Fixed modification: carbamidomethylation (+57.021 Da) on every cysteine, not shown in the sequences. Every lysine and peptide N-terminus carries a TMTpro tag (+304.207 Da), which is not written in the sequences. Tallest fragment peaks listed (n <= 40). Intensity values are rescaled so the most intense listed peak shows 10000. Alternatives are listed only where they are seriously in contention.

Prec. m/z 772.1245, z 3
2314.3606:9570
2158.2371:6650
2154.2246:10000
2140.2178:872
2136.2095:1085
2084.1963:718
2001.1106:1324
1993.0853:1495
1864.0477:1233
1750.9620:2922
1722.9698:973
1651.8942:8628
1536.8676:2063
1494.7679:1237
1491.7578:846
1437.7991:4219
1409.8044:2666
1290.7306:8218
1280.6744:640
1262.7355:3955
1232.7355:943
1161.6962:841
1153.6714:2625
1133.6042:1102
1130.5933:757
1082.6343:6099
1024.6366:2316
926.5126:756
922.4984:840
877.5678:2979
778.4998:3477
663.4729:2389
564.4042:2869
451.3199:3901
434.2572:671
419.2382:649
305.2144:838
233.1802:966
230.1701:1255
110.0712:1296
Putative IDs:
1) EKTDAHFVDVIK: 0.99
Matched intensity: 71%; Bonds covered: 9 of 11; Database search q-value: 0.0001; Protein match: Adenylate cyclase type 9 (Adcy9, M0R5U4); Protein positions: 741-752; Neutral mass: 2313.352 Da
Ions assigned:
  451.32 y1
  564.40 y2
  663.47 y3
  778.50 y4
  877.57 y5
  1024.64 y6
  1161.70 y7
  1232.74 y8
  434.26 b1
  1082.63 b4
  1153.67 b5
  1290.73 b6
  1437.80 b7
  1536.87 b8
  1651.89 b9
  1750.96 b10
  1864.05 b11
  1262.74 a6
  1409.80 a7
  1722.97 a10
  2314.36 precursor
  110.07 Imm-H
  305.21 tag ion

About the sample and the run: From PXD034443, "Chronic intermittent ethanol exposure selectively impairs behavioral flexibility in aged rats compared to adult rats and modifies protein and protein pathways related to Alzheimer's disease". The sample analysed here came from Rattus norvegicus. Conditions of this sample: material: hippocampus; time: aged (70 weeks old at start); tmt mix: ethanol gavage and water gavage rats; fraction: 3. Protease for the digest: trypsin. MS used: Q Exactive HF.